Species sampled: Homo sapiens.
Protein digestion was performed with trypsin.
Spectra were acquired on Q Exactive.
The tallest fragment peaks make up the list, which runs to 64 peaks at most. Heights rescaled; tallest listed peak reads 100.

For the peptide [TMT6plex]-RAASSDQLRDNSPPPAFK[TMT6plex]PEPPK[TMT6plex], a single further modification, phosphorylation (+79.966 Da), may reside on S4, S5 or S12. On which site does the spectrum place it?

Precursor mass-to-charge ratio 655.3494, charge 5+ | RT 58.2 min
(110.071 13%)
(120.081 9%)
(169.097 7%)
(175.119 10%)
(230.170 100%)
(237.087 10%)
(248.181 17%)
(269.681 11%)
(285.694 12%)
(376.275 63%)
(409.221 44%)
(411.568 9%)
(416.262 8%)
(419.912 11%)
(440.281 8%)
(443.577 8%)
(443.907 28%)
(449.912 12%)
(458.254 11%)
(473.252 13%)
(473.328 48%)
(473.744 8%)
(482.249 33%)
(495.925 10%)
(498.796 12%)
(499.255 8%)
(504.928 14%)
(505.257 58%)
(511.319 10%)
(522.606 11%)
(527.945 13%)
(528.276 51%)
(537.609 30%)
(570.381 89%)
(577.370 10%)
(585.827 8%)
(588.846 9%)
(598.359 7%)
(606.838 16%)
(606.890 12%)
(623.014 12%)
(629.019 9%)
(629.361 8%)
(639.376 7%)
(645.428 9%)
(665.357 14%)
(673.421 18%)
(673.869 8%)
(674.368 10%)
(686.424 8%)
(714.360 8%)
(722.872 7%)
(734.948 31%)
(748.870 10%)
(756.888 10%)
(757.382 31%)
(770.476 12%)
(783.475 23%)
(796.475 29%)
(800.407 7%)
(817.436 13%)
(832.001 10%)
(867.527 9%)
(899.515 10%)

Position of the modification: S12. Written out: [TMT6plex]-RAASSDQLRDNS[Phospho]PPPAFK[TMT6plex]PEPPK[TMT6plex]. For b6^2 at 409.221, b10^3 at 443.907 and b10^2 at 665.357, S12 gives a match and placement on S5 gives none. It is S12, and not S4, that fits b6^2 at 409.221, b10^3 at 443.907 and b10^2 at 665.357.

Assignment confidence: 90%
Labelled peaks:
- tag ion, 230.170
- y3, 570.381
- y1, 376.275
- y2, 473.328
- b6^2, 409.221
- y9^2, 734.948
- y5, 796.475
- b10^3, 443.907
- y10^2, 783.475
- int PAFK[TMT6plex], 673.421
- b10^2, 665.357
- b6, 817.436
- b7^2, 473.252
- y3^2, 285.694
- int PPAFK[TMT6plex], 770.476
- y11^2, 832.001
- b3-NH3, 511.319
- b12-H3PO4^2, 756.888
- int PAFK[TMT6plex]PE, 899.515
- y6^2, 577.370
- imm(F), 120.081
- int PPPAFK[TMT6plex], 867.527
- b2-NH3, 440.281
- y8^2, 686.424
- int PA, 169.097
- b6-NH3, 800.407